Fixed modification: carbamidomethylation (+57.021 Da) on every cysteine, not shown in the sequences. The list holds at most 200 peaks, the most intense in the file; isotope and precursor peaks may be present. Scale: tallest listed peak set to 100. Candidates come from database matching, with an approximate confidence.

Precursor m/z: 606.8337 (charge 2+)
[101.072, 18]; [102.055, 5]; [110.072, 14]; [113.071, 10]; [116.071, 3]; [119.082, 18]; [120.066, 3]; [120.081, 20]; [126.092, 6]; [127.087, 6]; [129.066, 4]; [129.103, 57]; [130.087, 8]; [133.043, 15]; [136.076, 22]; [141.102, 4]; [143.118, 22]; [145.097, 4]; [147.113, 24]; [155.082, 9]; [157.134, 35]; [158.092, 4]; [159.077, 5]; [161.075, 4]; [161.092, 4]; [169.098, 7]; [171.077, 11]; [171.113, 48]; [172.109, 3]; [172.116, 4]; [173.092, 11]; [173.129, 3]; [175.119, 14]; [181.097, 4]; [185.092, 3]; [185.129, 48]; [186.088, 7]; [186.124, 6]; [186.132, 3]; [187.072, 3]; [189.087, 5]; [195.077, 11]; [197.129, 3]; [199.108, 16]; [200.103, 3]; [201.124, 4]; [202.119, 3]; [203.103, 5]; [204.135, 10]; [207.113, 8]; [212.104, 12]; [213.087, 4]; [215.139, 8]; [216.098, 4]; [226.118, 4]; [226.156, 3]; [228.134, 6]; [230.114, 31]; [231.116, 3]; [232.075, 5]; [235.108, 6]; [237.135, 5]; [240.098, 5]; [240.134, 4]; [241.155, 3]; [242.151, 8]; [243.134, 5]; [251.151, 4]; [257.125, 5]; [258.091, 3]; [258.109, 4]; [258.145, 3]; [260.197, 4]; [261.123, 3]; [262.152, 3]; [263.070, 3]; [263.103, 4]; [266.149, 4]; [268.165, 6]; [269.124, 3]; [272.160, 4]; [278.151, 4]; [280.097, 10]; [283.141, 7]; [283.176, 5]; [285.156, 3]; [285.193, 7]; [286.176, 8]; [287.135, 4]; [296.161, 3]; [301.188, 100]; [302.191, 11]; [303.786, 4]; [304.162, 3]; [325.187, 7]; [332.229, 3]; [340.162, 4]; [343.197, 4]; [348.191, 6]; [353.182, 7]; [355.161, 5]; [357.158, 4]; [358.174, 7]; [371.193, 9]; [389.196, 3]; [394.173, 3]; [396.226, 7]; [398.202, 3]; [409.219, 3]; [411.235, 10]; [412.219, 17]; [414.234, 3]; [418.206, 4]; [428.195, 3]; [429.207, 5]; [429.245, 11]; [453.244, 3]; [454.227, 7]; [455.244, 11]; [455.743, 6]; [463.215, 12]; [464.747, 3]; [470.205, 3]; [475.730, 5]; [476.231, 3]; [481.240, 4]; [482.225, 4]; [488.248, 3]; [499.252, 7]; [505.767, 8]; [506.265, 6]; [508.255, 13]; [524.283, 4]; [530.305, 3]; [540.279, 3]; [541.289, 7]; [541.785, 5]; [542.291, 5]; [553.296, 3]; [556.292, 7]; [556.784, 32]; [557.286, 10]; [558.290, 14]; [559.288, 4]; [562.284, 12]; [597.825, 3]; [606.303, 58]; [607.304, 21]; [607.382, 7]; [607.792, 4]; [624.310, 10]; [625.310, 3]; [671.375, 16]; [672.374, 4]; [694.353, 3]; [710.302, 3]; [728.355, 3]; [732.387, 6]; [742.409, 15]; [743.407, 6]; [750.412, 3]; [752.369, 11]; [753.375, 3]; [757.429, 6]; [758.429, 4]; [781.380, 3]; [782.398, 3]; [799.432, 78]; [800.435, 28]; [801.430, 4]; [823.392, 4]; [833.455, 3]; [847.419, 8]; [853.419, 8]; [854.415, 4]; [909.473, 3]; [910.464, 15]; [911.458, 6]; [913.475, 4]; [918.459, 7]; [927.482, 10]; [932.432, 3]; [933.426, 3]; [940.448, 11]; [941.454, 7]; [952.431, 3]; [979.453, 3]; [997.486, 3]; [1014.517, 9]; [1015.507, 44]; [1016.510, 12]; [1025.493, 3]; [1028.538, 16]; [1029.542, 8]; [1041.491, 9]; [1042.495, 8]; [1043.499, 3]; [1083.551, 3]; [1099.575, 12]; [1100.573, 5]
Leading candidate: IATQGALEQPGK (almost certain)
Molecular formula: C52H89N15O18; Calculated monoisotopic mass: 1211.6510 Da; Precursor mass error: +1.5 ppm; Matched intensity: 42%; Bonds covered: 11 of 11; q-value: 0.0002; Neutral mass: 1211.653 Da; Stretches of unproven order: none
Peak identities:
301.188 → y3
799.432 → y8
129.103 → y1-H2O
185.129 → b2
157.134 → a2
800.435 → y8 M+1
147.113 → y1
101.072 → imm. Q
412.219 → y4-NH3
1028.538 → y10
671.375 → y6
910.464 → y9-NH3
742.409 → y7
558.290 → y5
1099.575 → y11
429.245 → y4
455.244 → y9-H2O++
302.191 → y3 M+1
411.235 → y4-H2O
204.135 → y2
927.482 → y9
371.193 → int LEQ
242.151 → int GAL
286.176 → b3
1029.542 → y10 M+1
130.087 → y1-NH3
505.767 → y10-H2O++
358.174 → int ATQG
454.227 → b5-NH3
396.226 → b4-H2O
353.182 → int LEQ-H2O
283.141 → int QPG
541.289 → y11-H2O++
506.265 → y10-H2O++ M+1
455.743 → y9-H2O++ M+1
743.407 → y7 M+1
186.124 → y2-H2O
268.165 → b3-H2O
102.055 → imm. E
1100.573 → y11 M+1
283.176 → y3-H2O
257.125 → int QGA
355.161 → int EQP
672.374 → y6 M+1
287.135 → int TQG
559.288 → y5 M+1
524.283 → b6-H2O
186.132 → b2 M+1
453.244 → b5-H2O
540.279 → y5-H2O
597.825 → precursor-H2O++
269.124 → int TQG-H2O
414.234 → b4
909.473 → y9-H2O
782.398 → y8-NH3

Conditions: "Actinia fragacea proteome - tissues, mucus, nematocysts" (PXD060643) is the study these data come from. Species: Actinia fragacea. Conditions of this sample: extract: SDT buffer protein extract, trypsin digest. The proteins underwent trypsin digestion. Fragmentation was carried out by HCD, with Q Exactive HF as the instrument.